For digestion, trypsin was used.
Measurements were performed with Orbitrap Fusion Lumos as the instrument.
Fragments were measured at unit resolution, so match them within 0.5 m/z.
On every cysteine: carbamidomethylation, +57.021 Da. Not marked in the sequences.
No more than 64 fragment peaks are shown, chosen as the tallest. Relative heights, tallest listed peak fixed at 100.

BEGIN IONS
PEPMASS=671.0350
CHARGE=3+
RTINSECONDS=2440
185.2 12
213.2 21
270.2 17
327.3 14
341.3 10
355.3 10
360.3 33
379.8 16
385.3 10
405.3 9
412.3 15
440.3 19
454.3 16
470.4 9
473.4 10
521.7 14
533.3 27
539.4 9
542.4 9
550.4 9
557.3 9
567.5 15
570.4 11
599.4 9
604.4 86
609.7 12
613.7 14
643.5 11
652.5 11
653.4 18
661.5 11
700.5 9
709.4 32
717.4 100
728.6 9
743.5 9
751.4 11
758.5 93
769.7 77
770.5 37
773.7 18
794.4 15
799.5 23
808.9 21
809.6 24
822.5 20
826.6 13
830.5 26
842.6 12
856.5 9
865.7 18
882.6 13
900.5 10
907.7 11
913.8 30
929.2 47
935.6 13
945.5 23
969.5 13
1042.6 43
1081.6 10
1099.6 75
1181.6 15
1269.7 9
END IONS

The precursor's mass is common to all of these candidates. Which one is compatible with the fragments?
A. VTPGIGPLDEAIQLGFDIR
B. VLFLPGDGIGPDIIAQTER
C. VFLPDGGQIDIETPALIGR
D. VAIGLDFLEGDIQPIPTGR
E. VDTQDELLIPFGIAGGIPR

Best fit: B

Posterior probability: 99%
Matched peaks: y6 = 717.4, y5 = 604.4, y15(2+) = 769.7, y10 = 1099.6, y9 = 1042.6, b3 = 360.3, y4 = 533.3, y7 = 830.5, b8 = 799.5, y8 = 945.5, b2 = 213.2, b12 = 1181.6, y9(2+) = 521.7, b10 = 969.5, y16(2+) = 826.6, a2 = 185.2, b5 = 570.4, y10-18 = 1081.6, b4 = 473.4, y12 = 1269.7, a5 = 542.4, y3 = 405.3, y10(2+) = 550.4, a6 = 599.4